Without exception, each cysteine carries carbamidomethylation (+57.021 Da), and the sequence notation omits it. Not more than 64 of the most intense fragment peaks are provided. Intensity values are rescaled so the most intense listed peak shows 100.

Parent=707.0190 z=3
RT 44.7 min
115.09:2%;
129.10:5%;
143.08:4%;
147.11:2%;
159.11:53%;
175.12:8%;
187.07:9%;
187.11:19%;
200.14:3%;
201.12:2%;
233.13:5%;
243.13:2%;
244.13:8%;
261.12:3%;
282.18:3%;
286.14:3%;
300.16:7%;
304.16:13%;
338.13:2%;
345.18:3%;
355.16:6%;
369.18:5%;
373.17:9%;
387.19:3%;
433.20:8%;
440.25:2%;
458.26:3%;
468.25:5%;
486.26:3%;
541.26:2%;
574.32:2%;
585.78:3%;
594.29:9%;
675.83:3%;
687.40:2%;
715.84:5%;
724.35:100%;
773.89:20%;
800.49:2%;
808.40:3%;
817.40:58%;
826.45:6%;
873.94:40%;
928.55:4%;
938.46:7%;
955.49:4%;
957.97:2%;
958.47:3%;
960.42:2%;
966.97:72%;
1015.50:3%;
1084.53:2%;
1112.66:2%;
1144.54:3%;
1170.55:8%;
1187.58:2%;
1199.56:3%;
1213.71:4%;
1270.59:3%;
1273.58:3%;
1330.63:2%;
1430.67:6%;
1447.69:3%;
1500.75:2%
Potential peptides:
1. SVGELSVPYPLSWRDEER (confidence 99%)
Modified residues: none | Formula: C94H143N25O31 | Calculated monoisotopic mass: 2118.0382 Da | Backbone bonds with an ion: 11 of 17 | Neutral mass: 2118.035 Da | Order taken from the database: S1-V2, P10-D15
Peak labels:
* 159.11 = a2
* 175.12 = y1
* 187.07 = int(GE)
* 187.11 = b2
* 201.12 = int(LS)
* 233.13 = int(PY-CO)
* 243.13 = int(EL)
* 244.13 = b3
* 261.12 = int(PY)
* 286.14 = int(VGE)
* 300.16 = int(GEL)
* 304.16 = y2
* 345.18 = a4
* 355.16 = b4-H2O
* 373.17 = b4
* 387.19 = int(GELS)
* 433.20 = y3
* 458.26 = a5
* 468.25 = b5-H2O
* 486.26 = b5
* 585.78 = y9-NH3²⁺
* 594.29 = y9²⁺
* 675.83 = y10²⁺
* 715.84 = y11-NH3²⁺
* 724.35 = y11²⁺
* 773.89 = y12²⁺
* 808.40 = y13-H2O²⁺
* 817.40 = y13²⁺
* 873.94 = y14²⁺
* 938.46 = y15²⁺
* 957.97 = y16-H2O²⁺
* 958.47 = y16-NH3²⁺
* 960.42 = y7-NH3
* 966.97 = y16²⁺
* 1170.55 = y9-NH3
* 1187.58 = y9
* 1430.67 = y11-NH3
* 1447.69 = y11
Further peaks fit a co-eluting peptide: AAADEEGLQSFFK (2+), giving b2 143.08, y1 147.11, y7 826.45, y8 955.49, y9 1084.53, y10 1199.56, y11 1270.59

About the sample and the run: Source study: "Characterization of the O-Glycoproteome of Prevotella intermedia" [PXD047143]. Species of origin: Prevotella intermedia ATCC 25611 = DSM 20706. Sample details: strain: ATCC 25611. Proteolysis: trypsin. For these measurements the instrument was Orbitrap Fusion Lumos.